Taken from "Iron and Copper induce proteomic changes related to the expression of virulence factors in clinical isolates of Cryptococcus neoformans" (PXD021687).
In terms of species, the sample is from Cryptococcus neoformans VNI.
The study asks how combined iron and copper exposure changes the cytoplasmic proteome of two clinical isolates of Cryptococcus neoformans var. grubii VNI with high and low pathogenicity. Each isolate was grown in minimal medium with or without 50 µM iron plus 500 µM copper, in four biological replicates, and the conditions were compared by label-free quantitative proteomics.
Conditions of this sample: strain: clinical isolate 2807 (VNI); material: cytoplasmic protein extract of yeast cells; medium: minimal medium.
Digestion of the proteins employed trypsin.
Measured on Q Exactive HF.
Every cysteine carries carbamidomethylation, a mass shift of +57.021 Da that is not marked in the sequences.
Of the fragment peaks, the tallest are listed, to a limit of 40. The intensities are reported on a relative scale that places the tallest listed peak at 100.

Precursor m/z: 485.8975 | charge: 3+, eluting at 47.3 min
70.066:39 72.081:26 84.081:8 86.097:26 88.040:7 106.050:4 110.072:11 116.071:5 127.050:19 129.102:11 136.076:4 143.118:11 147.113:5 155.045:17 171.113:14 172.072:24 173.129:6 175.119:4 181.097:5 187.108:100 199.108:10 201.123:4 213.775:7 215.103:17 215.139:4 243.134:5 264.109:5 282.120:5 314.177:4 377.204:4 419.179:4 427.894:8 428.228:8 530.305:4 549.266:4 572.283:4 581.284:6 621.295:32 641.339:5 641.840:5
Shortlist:
- DVSGHHLEGYWR 90%
Elemental formula: C65H90N20O19 | Precursor mass error: +1.1 ppm | Backbone bonds with an ion: 4 of 11 | Protein's organism: Cryptococcus neoformans | Measured neutral mass: 1454.671 Da | Residues whose order the peaks leave open: D1-V2, S3-G4, H5-E8, G9-W11
Ions assigned:
- a2+, 187.108
- y10++, 621.295
- immonium V, 72.081
- immonium L/I, 86.097
- b2+, 215.103
- immonium H, 110.072
- a1+, 88.040
- y4+, 581.284
- internal-SGH-H2O, 264.109
- internal-SGH, 282.120
- internal-LE, 243.134
- immonium Y, 136.076
- internal-SGHH, 419.179
- y8++, 549.266
- y1+, 175.119
- internal-LE-CO, 215.139